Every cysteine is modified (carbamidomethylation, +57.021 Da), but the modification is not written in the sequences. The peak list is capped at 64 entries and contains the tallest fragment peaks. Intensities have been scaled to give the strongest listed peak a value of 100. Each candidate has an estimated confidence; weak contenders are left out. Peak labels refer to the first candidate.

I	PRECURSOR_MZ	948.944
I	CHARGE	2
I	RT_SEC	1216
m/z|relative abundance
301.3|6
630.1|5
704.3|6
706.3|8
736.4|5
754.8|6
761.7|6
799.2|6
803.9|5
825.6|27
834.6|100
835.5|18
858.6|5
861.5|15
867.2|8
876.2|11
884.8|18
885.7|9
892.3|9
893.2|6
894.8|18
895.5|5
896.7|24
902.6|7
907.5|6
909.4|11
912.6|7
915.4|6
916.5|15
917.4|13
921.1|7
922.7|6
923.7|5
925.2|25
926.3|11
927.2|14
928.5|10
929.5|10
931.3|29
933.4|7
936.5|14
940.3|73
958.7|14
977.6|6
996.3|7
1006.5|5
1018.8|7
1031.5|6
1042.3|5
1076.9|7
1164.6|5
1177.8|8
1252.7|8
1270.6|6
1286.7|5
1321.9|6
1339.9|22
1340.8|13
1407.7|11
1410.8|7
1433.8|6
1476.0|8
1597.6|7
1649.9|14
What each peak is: y7 at 861.5; y10 at 1252.7; y11 at 1339.9; y12 at 1410.8; y14^2 at 799.2; y15^2 at 834.6; y16^2 at 892.3; b3 at 301.3; b11 at 1164.6; b13 at 1407.7; b15 at 1649.9; b16^2 at 876.2; y8-H2O at 958.7; y11-H2O at 1321.9; b15^2 or y15-H2O^2 at 825.6; prec-H2O^2 at 940.3; y11 iso1 at 1340.8
Likeliest peptide: NDAGEASFEDKKDEITK (high, 99%)
Elemental formula: C79H125N21O33 | Backbone bonds with an ion: 11 of 16 | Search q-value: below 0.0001 | Observed mass: 1895.873 Da

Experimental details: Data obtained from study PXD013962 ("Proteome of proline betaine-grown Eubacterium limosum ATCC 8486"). This sample is of Eubacterium limosum origin. Conditions of this sample: strain: ATCC 8486; material: cells; medium: defined medium with 50 mM proline betaine; treatment: growth substrate proline betaine. The protease here was trypsin. Data acquired on Orbitrap Fusion. Fragment m/z values are accurate only to about 0.5.